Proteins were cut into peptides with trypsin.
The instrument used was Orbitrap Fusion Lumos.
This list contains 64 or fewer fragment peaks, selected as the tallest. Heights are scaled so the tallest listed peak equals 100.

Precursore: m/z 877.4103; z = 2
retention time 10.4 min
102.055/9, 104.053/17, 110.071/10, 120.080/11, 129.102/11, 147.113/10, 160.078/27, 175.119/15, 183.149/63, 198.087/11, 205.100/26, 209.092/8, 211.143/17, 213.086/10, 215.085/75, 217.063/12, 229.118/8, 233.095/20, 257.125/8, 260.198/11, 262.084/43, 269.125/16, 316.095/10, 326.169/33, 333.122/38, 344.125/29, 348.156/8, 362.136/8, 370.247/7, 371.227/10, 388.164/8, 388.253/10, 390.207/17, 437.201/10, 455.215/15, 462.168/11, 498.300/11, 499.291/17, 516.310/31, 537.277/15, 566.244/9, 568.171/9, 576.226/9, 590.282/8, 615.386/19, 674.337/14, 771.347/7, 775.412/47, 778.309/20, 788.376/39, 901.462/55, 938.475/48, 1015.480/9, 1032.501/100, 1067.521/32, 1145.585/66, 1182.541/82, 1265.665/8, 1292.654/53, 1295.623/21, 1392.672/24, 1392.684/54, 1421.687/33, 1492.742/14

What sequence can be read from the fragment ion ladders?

At charge 2+, a precursor m/z of 877.4103 gives a neutral mass of 1752.806 Da.

y ions read from the C-terminal end; the starting point is water plus a proton (19.018):
y1 175.119: +156.101 = R
y3 390.207: +215.088 = perhaps N + T, or Q + S (order unknown)
y4 537.277: +147.070 = F
y5 674.337: +137.060 = H
y6 788.376: +114.039 = N
y7 901.462: +113.086 = L/I
y8 1032.501: +131.039 = M
y9 1145.585: +113.084 = L/I
y10 1292.654: +147.069 = F
y11 1421.687: +129.033 = E
y12 1492.742: +71.055 = A
Remaining mass between the last y ion and MH+: 261.07 = perhaps C(+57.02) + T, or M(+15.99) + N (order unknown)

Starting from a proton (1.007), the b series reads from the N-terminus:
b2 262.084: +261.077 = perhaps C(+57.02) + T, or M(+15.99) + N (order unknown)
b3 333.122: +71.038 = A
b4 462.168: +129.046 = E

Reading, N- to C-terminus: [261.077 Da]AEFLMLNHF[215.088 Da]R (unresolved stretches are given as masses). Read L as L or I.

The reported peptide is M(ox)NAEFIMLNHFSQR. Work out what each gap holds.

- M(ox)N: calculated 261.078, observed 261.077
- SQ: calculated 215.091, observed 215.088
Its calculated mass is 1752.808 Da, and the precursor gives 1752.806.

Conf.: 0.99
Fragment assignments:
- immonium E, 102.06
- immonium M, 104.05
- immonium H, 110.07
- immonium F, 120.08
- y1, 175.12
- b2-CH4SO, 198.09
- b2, 262.08
- b3-CH4SO, 269.13
- b3-NH3, 316.10
- b3, 333.12
- AEF internal, 348.16
- y3, 390.21
- b4, 462.17
- y4, 537.28
- y5, 674.34
- y6-NH3, 771.35
- y6, 788.38
- y7, 901.46
- y8-NH3, 1015.48
- y8, 1032.50
- y9, 1145.59
- y10, 1292.65
- y11, 1421.69
- y12, 1492.74